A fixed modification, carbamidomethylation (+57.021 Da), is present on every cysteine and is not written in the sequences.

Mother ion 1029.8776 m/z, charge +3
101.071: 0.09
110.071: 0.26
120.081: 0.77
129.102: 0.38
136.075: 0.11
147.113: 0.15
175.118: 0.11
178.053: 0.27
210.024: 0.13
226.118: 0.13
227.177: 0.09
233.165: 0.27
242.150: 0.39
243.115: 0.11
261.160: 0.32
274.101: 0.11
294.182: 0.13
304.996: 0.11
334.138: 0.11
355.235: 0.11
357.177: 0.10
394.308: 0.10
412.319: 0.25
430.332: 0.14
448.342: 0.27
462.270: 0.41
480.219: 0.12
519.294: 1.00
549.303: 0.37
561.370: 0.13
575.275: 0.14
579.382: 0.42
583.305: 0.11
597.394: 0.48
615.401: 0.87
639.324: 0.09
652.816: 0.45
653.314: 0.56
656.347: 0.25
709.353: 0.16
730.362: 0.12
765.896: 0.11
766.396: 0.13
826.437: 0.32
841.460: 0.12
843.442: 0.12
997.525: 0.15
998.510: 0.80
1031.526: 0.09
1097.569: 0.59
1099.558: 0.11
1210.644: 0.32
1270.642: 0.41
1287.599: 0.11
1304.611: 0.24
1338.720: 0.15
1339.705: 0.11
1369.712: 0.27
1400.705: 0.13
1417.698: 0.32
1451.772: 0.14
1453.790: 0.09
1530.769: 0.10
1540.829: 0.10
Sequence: [Acetyl]-M[Oxidation]RQSGAFLSTSEGLILQLVGDAVHPQFK (probable)
Elemental formula: C137H219N37O42S; Theoretical neutral mass: 3086.5859 Da; Error: +8.1 ppm; Cleavages seen: 9 of 27; Protein's organism: Homo sapiens; Measured neutral mass: 3086.611 Da
Ions assigned: 147.113 y1; 294.182 y2; 519.294 y4; 656.347 y5; 998.510 y9; 1097.569 y10; 1210.644 y11; 1338.720 y12; 1451.772 y13; 129.102 y1-H2O; 639.324 y5-NH3; 274.101 int SEG; 355.235 int ILQ; 101.071 imm. Q; 110.071 imm. H; 120.081 imm. F

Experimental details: This sample is of Homo sapiens origin. Recorded for this sample: material: colon tissue; method: LC-MS/MS, Q Exactive HF. Proteins were digested with trypsin. Fragmentation = HCD.